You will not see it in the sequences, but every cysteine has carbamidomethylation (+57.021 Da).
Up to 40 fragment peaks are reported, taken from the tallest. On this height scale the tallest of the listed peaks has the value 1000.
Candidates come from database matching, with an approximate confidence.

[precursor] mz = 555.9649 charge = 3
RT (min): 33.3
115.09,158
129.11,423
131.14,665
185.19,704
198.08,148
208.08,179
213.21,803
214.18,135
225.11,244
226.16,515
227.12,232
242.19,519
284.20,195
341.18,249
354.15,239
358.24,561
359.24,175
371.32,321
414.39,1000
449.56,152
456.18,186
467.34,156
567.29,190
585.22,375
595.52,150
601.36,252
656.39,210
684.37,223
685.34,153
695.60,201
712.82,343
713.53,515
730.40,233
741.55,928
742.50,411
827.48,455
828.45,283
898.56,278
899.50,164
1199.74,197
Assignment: LQPQDDEVPQKLQK
Confidence: 0.60
Interpreted peaks: 129.11 -> y1-H2O, 225.11 -> b2-NH3, 242.19 -> b2, 371.32 -> y6++ or y3-NH3, 467.34 -> b4, 712.82 -> y12++, 741.55 -> y6, 742.50 -> y6 13C, 1199.74 -> y10

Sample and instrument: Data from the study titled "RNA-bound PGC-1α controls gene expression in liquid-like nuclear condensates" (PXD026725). Organism(s): Mus musculus. The proteins underwent trypsin digestion. Fragment masses are of low resolution, good to about 0.5 m/z.